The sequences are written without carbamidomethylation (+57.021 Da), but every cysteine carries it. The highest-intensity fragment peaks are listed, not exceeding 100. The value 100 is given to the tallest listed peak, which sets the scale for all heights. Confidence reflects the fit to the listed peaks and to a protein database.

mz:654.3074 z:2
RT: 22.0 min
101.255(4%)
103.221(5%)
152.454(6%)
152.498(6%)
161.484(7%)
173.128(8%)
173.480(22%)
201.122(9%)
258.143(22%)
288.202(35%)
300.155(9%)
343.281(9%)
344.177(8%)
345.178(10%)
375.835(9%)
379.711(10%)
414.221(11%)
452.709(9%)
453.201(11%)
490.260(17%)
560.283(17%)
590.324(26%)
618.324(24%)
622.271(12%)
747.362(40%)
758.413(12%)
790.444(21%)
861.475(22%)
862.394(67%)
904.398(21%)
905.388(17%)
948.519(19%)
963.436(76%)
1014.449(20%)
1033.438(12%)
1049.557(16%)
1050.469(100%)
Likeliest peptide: SGLSTDEQSDIR
P(correct): 0.99
Elemental formula: C51H86N16O24 | Explained intensity: 58% | Bond coverage: 8 of 11 | Source protein: Acetyl-CoA/biotin carboxylase (cut6, B6K3W9) | Position in protein: 2111-2122 | Order not shown by the fragments: S1-L3, I11-R12
Peaks accounted for:
* 288.20 = y2
* 490.26 = y4
* 618.32 = y5
* 747.36 = y6
* 862.39 = y7
* 963.44 = y8
* 1050.47 = y9
* 258.14 = b3
* 345.18 = b4
* 905.39 = b9
* 1033.44 = y9-NH3
* 173.13 = internal-LS-CO
* 201.12 = internal-LS

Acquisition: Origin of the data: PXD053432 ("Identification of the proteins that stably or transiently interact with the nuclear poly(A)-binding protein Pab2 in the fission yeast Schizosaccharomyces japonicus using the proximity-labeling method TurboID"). The sample was obtained from Schizosaccharomyces japonicus. Cells lysed in RIPA buffer; biotinylated proteins captured on streptavidin beads, trypsin-digested, desalted on SOLAµ plates; label-free nanoLC-MS/MS (Easy-nLC 1200, 60-min C18 gradient) on Orbitrap Fusion; MaxQuant search. The sample: material: vegetative cells; genotype: parental strain (untagged); treatment: no bait (parental control); extract: streptavidin enrichment of biotinylated proteins. Peptides were generated by digestion with trypsin. The mass spectrometer used was Orbitrap Fusion, with HCD as the fragmentation method.